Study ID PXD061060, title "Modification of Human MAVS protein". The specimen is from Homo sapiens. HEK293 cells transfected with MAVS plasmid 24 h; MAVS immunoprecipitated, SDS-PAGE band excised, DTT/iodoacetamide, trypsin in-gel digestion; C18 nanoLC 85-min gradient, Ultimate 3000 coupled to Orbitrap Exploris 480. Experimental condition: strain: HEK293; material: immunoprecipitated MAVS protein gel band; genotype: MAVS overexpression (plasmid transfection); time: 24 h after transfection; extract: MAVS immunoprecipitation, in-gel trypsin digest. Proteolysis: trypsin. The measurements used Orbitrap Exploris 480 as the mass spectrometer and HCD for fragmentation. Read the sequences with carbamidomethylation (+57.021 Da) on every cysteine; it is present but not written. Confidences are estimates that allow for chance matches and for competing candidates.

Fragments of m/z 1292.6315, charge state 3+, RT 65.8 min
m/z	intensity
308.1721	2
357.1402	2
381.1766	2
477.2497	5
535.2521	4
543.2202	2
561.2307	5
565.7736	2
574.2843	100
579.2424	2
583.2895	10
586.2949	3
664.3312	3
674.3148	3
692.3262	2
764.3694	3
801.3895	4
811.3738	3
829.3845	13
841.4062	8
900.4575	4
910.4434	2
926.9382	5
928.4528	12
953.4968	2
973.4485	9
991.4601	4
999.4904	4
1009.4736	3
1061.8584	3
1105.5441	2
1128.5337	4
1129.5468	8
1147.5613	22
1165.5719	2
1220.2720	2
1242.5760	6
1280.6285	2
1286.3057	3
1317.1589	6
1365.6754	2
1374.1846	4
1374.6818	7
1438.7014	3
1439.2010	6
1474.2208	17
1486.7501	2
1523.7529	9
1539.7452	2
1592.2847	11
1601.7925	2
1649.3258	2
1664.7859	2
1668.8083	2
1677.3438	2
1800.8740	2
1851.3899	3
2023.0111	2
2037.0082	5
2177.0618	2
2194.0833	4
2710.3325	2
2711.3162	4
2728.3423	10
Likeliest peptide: unknown
Neutral mass: 3874.873 Da